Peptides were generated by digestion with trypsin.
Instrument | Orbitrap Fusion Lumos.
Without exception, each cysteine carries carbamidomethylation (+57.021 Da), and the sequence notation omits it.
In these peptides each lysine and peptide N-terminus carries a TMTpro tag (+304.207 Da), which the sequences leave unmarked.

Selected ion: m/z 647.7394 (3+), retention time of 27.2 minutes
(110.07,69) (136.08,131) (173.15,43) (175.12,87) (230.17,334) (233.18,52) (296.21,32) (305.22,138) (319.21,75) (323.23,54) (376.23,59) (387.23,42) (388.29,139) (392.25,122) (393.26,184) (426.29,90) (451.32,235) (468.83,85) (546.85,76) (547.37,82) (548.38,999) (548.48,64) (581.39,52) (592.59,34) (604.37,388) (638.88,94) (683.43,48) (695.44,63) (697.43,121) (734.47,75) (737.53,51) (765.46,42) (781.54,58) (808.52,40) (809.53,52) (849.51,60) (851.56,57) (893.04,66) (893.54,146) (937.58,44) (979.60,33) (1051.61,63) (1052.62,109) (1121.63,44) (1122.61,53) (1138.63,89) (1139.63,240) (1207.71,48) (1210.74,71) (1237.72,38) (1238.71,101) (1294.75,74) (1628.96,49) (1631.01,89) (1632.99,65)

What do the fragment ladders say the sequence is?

Precursor at m/z 647.7394 and 3+, hence neutral mass 1940.196 Da.

In the y series, reading runs from the C-terminus and begins at water plus a proton (19.018):
y1 451.32: +432.30 = K(+304.21)
y2 548.38: +97.06 = P
y ion 734.47: +186.09 = possibly W, or S + V
y ion 849.51: +115.04 = D
What remains between the final y ion and the whole peptide (MH+)? 1091.69 = an unresolved gap

b ladder, starting at 1.007 for a proton, read from the N-terminus:
b1 737.53: +736.52 = K(+304.21) with the terminal +304.21
b2 851.56: +114.03 = N
b ion 1207.71: +356.15 = an unresolved gap
b ion 1294.75: +87.04 = S
From the final b ion to the full peptide (MH+, water subtracted): 628.44 = an unresolved gap

Across the two ladders, b 851.56 to the complement of y 849.51: 241.14 = possibly L/I + Q
Across the two ladders, b 1294.75 to the complement of y 548.38: 99.08 = V

What the steps support is KN[241.14]DSVPK; they leave the rest open.

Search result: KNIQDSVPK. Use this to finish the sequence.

241.14: IQ, 241.143 by calculation
The whole peptide comes to 1940.188 Da, against 1940.196 measured.

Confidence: very strong
Explained peaks:
305.22	intact tag
426.29	b2²⁺
451.32	y1
546.85	b4²⁺
548.38	y2
604.37	b5²⁺
638.88	b6-H2O²⁺
734.47	y4
737.53	b1
849.51	y5
851.56	b2
1207.71	b5
1294.75	b6